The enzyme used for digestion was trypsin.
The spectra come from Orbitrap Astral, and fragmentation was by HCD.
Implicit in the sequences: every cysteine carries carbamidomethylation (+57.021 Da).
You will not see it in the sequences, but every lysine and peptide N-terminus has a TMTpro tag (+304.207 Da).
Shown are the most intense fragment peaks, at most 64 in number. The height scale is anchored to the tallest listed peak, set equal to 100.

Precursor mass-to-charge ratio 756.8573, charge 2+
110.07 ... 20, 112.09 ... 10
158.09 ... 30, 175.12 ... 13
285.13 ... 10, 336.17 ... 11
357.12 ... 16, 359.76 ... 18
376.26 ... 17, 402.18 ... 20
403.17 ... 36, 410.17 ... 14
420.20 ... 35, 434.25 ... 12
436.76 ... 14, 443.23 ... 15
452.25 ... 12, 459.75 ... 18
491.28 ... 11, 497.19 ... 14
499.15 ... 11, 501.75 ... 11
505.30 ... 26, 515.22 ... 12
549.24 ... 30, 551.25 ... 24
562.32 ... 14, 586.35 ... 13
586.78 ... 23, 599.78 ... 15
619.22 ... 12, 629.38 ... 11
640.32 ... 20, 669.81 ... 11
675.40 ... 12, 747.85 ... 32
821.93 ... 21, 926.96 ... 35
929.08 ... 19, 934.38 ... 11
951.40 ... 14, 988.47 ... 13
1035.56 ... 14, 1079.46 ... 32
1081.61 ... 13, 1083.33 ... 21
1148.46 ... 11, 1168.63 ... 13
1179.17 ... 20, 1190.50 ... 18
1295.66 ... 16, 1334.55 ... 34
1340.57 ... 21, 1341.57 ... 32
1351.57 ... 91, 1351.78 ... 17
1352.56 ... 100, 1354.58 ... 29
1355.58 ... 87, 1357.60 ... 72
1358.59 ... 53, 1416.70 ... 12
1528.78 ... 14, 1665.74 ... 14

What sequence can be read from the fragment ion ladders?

Precursor m/z 756.8573, charge 2+, neutral mass 1511.700 Da.

y series, read from the C-terminus, beginning at water plus a proton (19.018):
y1 175.12: +156.10 = R
y3 420.20: +245.08 = a gap that fits M + N (order open)
y4 549.24: +129.04 = E
y ion 951.40: +402.16 = an unresolved gap
y ion 1079.46: +128.06 = a gap that fits Q, or A + G (order open)
Mass difference, last y ion to MH+: 433.25 = E with the terminal +304.21

b series from the N-terminal end, starting value H+ (1.007):
b1 434.25: +433.24 = E with the terminal +304.21
b2 491.28: +57.03 = G
b3 562.32: +71.04 = A
b4 675.40: +113.08 = L/I

Given the precursor mass, the b ion at 675.40 and the y ion at 549.24 break bonds that are 289.07 apart: a gap that fits C(+57.02) + E (order open)

Together the steps give EGAL{289.07}E{245.08}R, with each open stretch written as its mass. Each L may be isoleucine.

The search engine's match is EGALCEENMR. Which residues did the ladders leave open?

289.07: C[+57.0215]E, 289.073 by calculation
245.08: NM, 245.083 by calculation
Its calculated mass is 1511.703 Da, and the precursor gives 1511.700.

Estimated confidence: 0.99
Fragment matches:
- 403.17: y3-NH3
- 420.20: y3
- 747.85: precursor-H2O^2
- 1079.46: y9
- 158.09: y1-NH3
- 549.24: y4
- 562.32: b3
- 951.40: y7
- 175.12: y1
- 434.25: b1
- 675.40: b4
- 491.28: b2
- 934.38: y7-NH3
- 112.09: R-NH3 immonium